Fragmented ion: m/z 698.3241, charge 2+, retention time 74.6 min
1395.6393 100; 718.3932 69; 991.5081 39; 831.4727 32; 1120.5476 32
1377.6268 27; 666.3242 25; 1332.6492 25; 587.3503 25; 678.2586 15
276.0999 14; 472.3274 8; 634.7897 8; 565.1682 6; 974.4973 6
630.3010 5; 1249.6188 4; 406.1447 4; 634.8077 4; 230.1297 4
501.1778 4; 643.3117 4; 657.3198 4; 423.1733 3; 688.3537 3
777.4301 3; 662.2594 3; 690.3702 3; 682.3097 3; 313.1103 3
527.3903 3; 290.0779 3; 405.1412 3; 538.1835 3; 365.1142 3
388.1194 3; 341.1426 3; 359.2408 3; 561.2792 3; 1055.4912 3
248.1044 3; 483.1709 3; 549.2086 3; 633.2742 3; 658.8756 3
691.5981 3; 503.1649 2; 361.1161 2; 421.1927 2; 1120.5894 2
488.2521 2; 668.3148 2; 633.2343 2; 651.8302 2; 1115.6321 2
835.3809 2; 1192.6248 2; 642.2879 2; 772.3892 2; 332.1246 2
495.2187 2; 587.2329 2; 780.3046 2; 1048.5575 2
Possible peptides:
1. M[+15.9949]GAEC[+57.0215]IMDLLAR (prob. 99%)
Chemical formula: C56H98N16O19S3
Theoretical neutral mass: 1394.6356 Da
Bonds covered: 7 of 11
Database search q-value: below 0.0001
Protein match: DNA-directed RNA polymerase subunit beta' (rpoC, A5FIJ4)
Organism: Flavobacterium johnsoniae
Neutral mass: 1394.634 Da
Residues the ladder does not order: M1-A3, L10-R12
Peak annotations:
1395.6393 100 (precursor); 718.3932 69 (y6); 991.5081 39 (y8); 831.4727 32 (y7); 1120.5476 32 (y9)
1377.6268 27 (unknown); 666.3242 25 (precursor-CH4SO^2); 1332.6492 25 (unknown); 587.3503 25 (y5); 678.2586 15 (b6)
276.0999 14 (b3); 472.3274 8 (y4); 634.7897 8 (unknown); 565.1682 6 (b5); 974.4973 6 (y8-NH3)
630.3010 5 (unknown); 1249.6188 4 (unknown); 406.1447 4 (unknown); 634.8077 4 (unknown); 230.1297 4 (unknown)
501.1778 4 (b5-CH4SO); 643.3117 4 (unknown); 657.3198 4 (unknown); 423.1733 3 (unknown); 688.3537 3 (unknown)
777.4301 3 (unknown); 662.2594 3 (unknown); 690.3702 3 (unknown); 682.3097 3 (unknown); 313.1103 3 (unknown)
527.3903 3 (unknown); 290.0779 3 (EC[+57.0215] internal); 405.1412 3 (b4); 538.1835 3 (unknown); 365.1142 3 (unknown)
388.1194 3 (unknown); 341.1426 3 (b4-CH4SO); 359.2408 3 (y3); 561.2792 3 (unknown); 1055.4912 3 (unknown)
248.1044 3 (a3); 483.1709 3 (unknown); 549.2086 3 (unknown); 633.2742 3 (unknown); 658.8756 3 (unknown)
691.5981 3 (unknown); 503.1649 2 (unknown); 361.1161 2 (AEC[+57.0215] internal); 421.1927 2 (unknown); 1120.5894 2 (unknown)
488.2521 2 (unknown); 668.3148 2 (unknown); 633.2343 2 (unknown); 651.8302 2 (unknown); 1115.6321 2 (unknown)
835.3809 2 (unknown); 1192.6248 2 (unknown); 642.2879 2 (unknown); 772.3892 2 (unknown); 332.1246 2 (unknown)
495.2187 2 (unknown); 587.2329 2 (unknown); 780.3046 2 (unknown); 1048.5575 2 (unknown)

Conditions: The origin of the sample is Flavobacterium johnsoniae. Recorded for this sample: medium: CYE medium. Cleavage enzyme: trypsin. Recorded on timsTOF Pro.